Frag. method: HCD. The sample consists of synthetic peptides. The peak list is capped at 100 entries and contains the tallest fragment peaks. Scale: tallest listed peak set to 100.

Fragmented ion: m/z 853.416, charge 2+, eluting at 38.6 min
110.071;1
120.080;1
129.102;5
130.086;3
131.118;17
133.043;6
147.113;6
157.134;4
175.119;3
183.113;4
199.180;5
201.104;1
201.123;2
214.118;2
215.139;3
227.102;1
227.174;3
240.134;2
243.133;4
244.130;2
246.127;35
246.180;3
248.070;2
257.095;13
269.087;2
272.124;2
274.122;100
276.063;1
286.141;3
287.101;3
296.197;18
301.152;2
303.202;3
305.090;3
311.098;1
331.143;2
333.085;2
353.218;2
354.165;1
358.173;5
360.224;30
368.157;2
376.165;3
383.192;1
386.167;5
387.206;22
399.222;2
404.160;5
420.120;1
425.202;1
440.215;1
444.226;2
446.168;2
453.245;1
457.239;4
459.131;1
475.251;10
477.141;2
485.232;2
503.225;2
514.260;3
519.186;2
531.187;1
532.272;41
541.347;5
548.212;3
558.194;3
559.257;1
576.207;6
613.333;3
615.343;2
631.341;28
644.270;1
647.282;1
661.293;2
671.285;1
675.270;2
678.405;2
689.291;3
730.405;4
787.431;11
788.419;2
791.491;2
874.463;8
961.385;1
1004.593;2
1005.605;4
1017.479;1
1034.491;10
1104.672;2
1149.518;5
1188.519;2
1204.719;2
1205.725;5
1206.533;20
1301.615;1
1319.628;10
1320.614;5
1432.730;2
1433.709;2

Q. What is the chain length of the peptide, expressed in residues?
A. A total of 17 residues.

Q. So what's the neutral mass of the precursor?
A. 1704.817 Da, calculated as (m/z − 1.00728) × 2.

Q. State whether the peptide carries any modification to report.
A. Yes, namely carbamidomethylation on C2 and carbamidomethylation on C7.

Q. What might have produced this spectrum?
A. IC(+57.02)ILGDC(+57.02)SGVVGDGGVK 99%

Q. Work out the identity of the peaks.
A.
b2: 274.122
y6: 532.272
a2: 246.127
y4: 360.224
y7: 631.341
b3: 387.206
y13: 1206.533
y9: 787.431
y11: 1034.491
y14: 1319.628
y5: 475.251
y10: 874.463
y1: 147.113
imm. C(cam): 133.043
y12: 1149.518
internal-C(+57.02)SGV: 404.160
y1-H2O: 129.102
internal-IL-CO: 199.180
y5-H2O: 457.239
y8: 730.405
internal-IL: 227.174
internal-C(+57.02)SG: 305.090
y3: 303.202
internal-LGD: 286.141
internal-GDGG: 287.101
y2: 246.180
y7-H2O: 613.333
y6-H2O: 514.260
y1-NH3: 130.086
internal-GDC(+57.02): 333.085
internal-SGV: 244.130
internal-LGDC(+57.02): 446.168
internal-C(+57.02)S: 248.070
internal-ILGD: 399.222
internal-VGD: 272.124
internal-C(+57.02)ILG: 444.226
internal-GGV: 214.118
y14-H2O: 1301.615
internal-GDC(+57.02)S: 420.120
internal-DC(+57.02): 276.063

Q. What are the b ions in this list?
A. b2 and b3.

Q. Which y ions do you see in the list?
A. y1, y2, y3, y4, y5, y6, y7, y8, y9, y10, y11, y12, y13 and y14.

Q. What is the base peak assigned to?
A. m/z 274.122 is assigned as b2, that is, the first 2 residues (IC), charge 1+.